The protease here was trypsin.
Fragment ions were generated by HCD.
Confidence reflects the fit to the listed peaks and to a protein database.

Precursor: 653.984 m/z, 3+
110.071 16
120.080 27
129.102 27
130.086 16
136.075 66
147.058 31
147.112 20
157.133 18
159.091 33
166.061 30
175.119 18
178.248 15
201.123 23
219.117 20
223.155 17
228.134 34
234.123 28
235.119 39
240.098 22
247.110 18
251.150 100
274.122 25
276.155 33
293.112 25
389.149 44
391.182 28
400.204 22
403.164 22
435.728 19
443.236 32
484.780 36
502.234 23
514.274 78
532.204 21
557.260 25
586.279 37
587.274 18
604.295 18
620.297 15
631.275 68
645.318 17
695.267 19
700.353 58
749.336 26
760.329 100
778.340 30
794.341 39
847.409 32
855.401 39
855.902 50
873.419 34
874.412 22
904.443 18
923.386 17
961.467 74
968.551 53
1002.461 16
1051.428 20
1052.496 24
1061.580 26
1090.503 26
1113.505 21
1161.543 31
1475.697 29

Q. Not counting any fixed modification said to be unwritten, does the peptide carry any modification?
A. No, nothing to report.

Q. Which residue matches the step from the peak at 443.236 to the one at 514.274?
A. A residue mass of 71.037, that of alanine (A), matches the observed gap of 71.038.

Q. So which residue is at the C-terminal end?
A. Arginine, written R.

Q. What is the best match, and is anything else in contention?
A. LHPHWQAEGGFWANGPR
Chance of being right: 99%

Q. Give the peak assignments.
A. H immonium at 110.071, F immonium at 120.080, W immonium at 159.091, y1 at 175.119, a2 at 223.155, b2 at 251.150, b6++ at 400.204, b7++ at 435.728, y4 at 443.236, y5 at 514.274, b10++ at 557.260, internal-PHWQA at 620.297, y6 at 700.353, internal-PHWQAE at 749.336, y7 at 847.409, y15++ at 855.401, y15++ iso1 at 855.902, y8 at 904.443, y9 at 961.467, y10 at 1090.503, y11 at 1161.543, y13 at 1475.697